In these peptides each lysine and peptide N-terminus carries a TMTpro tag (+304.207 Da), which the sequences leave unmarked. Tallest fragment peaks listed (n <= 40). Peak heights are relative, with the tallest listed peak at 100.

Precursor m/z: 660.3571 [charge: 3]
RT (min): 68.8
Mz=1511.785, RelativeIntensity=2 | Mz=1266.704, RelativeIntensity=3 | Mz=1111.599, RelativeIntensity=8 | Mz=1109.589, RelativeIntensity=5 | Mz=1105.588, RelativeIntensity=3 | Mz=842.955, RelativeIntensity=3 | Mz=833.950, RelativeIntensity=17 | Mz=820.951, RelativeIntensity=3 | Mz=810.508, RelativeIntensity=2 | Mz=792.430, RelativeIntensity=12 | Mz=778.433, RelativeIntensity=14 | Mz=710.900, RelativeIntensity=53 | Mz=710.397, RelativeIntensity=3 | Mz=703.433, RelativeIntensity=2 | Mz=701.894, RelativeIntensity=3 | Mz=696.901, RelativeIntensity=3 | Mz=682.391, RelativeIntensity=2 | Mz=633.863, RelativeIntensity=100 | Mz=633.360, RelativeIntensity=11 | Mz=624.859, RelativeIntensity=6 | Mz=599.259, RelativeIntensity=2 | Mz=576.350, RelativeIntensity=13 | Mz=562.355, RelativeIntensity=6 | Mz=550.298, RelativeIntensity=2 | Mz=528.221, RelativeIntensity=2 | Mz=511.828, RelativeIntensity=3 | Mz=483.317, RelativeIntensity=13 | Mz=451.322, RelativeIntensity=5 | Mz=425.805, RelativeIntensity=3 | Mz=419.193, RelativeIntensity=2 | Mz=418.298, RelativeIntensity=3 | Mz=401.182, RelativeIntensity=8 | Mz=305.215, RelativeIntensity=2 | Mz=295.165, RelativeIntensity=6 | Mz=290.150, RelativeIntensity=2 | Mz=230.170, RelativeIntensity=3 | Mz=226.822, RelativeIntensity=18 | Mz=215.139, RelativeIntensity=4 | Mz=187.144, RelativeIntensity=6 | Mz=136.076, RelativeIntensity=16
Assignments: 136.076 = Imm-Y; 187.144 = internal-TL-CO; 215.139 = internal-TL; 295.165 = y2; 305.215 = cleaved tag; 418.298 = b1; 419.193 = internal-PGYT; 425.805 = b2^2; 483.317 = b3^2; 511.828 = b4^2; 576.350 = b5^2; 624.859 = b6-H2O^2; 633.863 = b6^2; 682.391 = b7^2; 701.894 = b8-H2O^2; 710.900 = b8^2; 792.430 = b9^2; 833.950 = b10-H2O^2; 842.955 = b10^2
Peptide matches:
1) LKDGEDPGYTLY - 99%
PTMs: only the fixed ones
Chemical formula: C78[13C]14H141N15[15N]4O28
Precursor error: -2.5 ppm
Cleavages seen: 10 of 11
Order not fixed by the main ion series: L11-Y12

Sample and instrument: Peptides were produced with trypsin as the protease. Instrument for these spectra: Orbitrap Fusion Lumos.